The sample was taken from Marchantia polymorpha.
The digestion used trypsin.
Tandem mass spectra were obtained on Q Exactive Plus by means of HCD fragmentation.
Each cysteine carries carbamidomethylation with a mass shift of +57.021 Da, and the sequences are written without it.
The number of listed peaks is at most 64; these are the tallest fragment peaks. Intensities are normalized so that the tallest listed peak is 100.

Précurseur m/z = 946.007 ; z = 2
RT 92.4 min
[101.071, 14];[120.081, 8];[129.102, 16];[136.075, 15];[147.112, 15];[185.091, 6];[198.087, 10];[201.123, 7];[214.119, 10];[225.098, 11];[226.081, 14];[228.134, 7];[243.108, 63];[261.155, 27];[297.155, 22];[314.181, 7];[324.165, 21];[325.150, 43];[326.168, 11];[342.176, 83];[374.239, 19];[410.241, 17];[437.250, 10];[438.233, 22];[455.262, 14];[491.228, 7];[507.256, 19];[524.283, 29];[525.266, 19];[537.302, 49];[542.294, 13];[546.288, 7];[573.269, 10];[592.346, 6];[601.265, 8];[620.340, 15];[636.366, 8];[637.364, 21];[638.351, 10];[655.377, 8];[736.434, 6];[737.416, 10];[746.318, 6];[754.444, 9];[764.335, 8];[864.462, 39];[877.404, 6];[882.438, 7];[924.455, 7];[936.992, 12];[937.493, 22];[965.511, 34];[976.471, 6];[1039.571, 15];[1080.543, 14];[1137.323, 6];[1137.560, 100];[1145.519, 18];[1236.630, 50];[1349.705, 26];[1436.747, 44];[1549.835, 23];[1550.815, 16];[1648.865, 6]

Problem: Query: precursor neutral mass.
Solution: Result 1889.999 Da; calc: (m/z − 1.00728) × 2.

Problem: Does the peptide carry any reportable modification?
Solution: None to report.

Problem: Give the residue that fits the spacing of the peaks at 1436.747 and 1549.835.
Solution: Gap: 113.088 | Match: leucine or isoleucine (L/I) | Residue mass: 113.084

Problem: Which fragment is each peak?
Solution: 147.11 = y1 | 261.16 = y2 | 374.24 = y3 | 537.30 = y4 | 636.37 = y5 | 864.46 = y7 | 965.51 = y8 | 1080.54 = y9 | 1137.56 = y10 | 1236.63 = y11 | 1349.71 = y12 | 1436.75 = y13 | 1549.84 = y14 | 243.11 = b2 | 342.18 = b3 | 455.26 = b4 | 542.29 = b5 | 655.38 = b6 | 754.44 = b7 | 129.10 = y1-H2O | 225.10 = b2-H2O | 226.08 = b2-NH3 | 324.17 = b3-H2O | 325.15 = b3-NH3 | 437.25 = b4-H2O | 438.23 = b4-NH3 | 524.28 = b5-H2O | 525.27 = b5-NH3 | 637.36 = b6-H2O | 638.35 = b6-NH3 | 736.43 = b7-H2O | 737.42 = b7-NH3 | 101.07 = a1 | 314.18 = a3 | 936.99 = p-H2O 2+ | 937.49 = p-NH3 2+ | 201.12 = LS internal | 214.12 = NV internal | 228.13 = LN internal | 136.08 = immonium Y

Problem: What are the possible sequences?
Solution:
1) QNVLSLVGDTPMVYLNK - confident, 99%